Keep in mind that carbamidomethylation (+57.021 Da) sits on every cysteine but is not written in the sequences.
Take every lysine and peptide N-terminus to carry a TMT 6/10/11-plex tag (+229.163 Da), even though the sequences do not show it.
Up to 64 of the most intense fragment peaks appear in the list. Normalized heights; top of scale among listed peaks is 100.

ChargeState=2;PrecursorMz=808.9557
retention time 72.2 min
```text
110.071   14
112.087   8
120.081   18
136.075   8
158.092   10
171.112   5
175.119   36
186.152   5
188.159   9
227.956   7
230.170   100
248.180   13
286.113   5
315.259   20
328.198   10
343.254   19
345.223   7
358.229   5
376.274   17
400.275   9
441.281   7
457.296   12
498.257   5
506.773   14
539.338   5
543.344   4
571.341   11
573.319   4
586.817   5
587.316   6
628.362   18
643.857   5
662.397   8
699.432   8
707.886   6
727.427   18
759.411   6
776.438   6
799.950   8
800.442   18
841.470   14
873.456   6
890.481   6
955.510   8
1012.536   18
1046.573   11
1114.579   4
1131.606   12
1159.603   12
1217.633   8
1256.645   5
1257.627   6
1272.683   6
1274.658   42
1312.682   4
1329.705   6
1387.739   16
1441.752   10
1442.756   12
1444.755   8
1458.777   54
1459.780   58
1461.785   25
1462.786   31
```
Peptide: LGGNGVNNGFLGLR [secure, 99%]
Molecular formula: C68[13C]4H118N21[15N]O20 | Calculated monoisotopic mass: 1615.8997 Da | Precursor error: -1.8 ppm | Share of listed intensity explained: 60% | Protein's organism: Drosophila melanogaster | Measured neutral mass: 1615.897 Da | Order not fixed by the main ion series: none
What each peak is:
* 112.087 = imm. R-NH3
* 120.081 = imm. F
* 158.092 = y1-NH3
* 171.112 = internal LG
* 175.119 = y1
* 230.170 = intact tag
* 286.113 = internal NNG
* 315.259 = a1
* 328.198 = y3-NH3
* 343.254 = b1
* 345.223 = y3
* 400.275 = b2
* 441.281 = y4-NH3
* 457.296 = b3
* 543.344 = a4
* 571.341 = b4
* 628.362 = b5
* 662.397 = y6
* 699.432 = a6
* 727.427 = b6
* 759.411 = y7-NH3
* 776.438 = y7
* 799.950 = p-H2O^2+
* 800.442 = p-NH3^2+
* 841.470 = b7
* 873.456 = y8-NH3
* 890.481 = y8
* 955.510 = b8
* 1012.536 = b9
* 1046.573 = y10
* 1131.606 = a10
* 1159.603 = b10
* 1217.633 = y12
* 1257.627 = y13-NH3
* 1272.683 = b11
* 1274.658 = y13
* 1312.682 = b12-NH3
* 1329.705 = b12

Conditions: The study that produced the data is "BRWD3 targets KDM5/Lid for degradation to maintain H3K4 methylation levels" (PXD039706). The sample comes from Drosophila melanogaster. Conditions of this sample: material: embryos; time: 18-24 h after egg laying; extract: anti-HA immunoprecipitation; mixed conditions: BRWD3-HA IP and Oregon-R control IP, 3 replicates each. Digestion: trypsin. Fragment spectra were generated by HCD and measured on Orbitrap Fusion.